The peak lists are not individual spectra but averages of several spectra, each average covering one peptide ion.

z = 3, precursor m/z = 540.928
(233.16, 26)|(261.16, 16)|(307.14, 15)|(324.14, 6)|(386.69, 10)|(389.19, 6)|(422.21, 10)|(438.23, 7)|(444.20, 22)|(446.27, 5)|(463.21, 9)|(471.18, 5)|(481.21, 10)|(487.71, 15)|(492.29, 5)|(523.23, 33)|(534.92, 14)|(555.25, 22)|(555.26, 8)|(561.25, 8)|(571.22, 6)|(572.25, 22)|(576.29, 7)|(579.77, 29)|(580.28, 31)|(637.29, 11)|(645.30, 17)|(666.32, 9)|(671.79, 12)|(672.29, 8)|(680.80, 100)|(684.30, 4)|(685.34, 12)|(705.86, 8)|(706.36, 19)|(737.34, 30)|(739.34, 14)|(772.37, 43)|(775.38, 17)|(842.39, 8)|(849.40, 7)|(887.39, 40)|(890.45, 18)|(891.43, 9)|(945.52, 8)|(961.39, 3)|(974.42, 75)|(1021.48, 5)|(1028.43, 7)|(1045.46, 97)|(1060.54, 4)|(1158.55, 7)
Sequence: FLSDIASDSLQHC(cam)K (confidence 0.99)
Modifications: carbamidomethylation on C13 | Molecular formula: C69H109N19O24S | Calculated mass: 1619.7614 Da
Annotation: 307.14 y2, 444.20 y3, 572.25 y4, 685.34 y5, 772.37 y6, 386.69 y6^2, 887.39 y7, 974.42 y8, 487.71 y8^2, 1045.46 y9, 523.23 y9^2, 1158.55 y10, 579.77 y10^2, 637.29 y11^2, 680.80 y12^2, 737.34 y13^2, 261.16 b2, 463.21 b4, 576.29 b5, 849.40 b8, 1028.43 y9-NH3, 671.79 y12-H2O^2, 672.29 y12-NH3^2, 233.16 a2, 534.92 p-H2O^3, 580.28 y10^2+i

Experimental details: The sample analysed here came from Zea mays. Note that fragmentation was by CID.